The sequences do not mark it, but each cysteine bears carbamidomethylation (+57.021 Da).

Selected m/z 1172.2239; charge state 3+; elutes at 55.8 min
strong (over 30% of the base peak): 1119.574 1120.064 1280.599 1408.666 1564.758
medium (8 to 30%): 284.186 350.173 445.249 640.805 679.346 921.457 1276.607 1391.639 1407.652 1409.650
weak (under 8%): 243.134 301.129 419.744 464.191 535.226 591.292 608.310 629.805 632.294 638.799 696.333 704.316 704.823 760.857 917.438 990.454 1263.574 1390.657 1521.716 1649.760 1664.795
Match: YHYATGPLSGSAAMLETTVGVQPFDNQAYGNVR (prob. 90%)
Chemical formula: C155H232N42O50S | Monoisotopic mass: 3513.6623 Da | Precursor error: -3.5 ppm | Backbone bonds with an ion: 15 of 32 | Organism: Myxococcus xanthus | Measured neutral mass: 3513.650 Da | Order not shown by the fragments: Y1-H2, T5-S9, G10-A13, T17-V19, G20-V21, P23-D25, N26-Q27, G30-R33
Marked peaks: 243.134 int. LE, 301.129 b2, 445.249 y4, 464.191 b3, 535.226 b4, 591.292 y5-NH3, 608.310 y5, 629.805 b13-H2O++, 632.294 y11-NH3++, 638.799 b13++, 640.805 y11++, 679.346 y6, 696.333 y12-NH3++, 704.316 b14++, 704.823 y12++, 760.857 b15++, 917.438 b18-H2O++, 921.457 y8, 990.454 b9, 1120.064 y20++, 1263.574 y11-NH3, 1276.607 b13, 1280.599 y11, 1390.657 y12-H2O, 1391.639 y12-NH3, 1407.652 b14, 1408.666 y12, 1409.650 b27-H2O++, 1564.758 y14, 1649.760 b16

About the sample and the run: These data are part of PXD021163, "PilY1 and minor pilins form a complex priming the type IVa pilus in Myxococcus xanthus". This one is from Myxococcus xanthus DK 1622. Recorded for this sample: strain: DK1622 derivative. Digestion of the proteins employed trypsin. What were the spectra measured on? Q Exactive.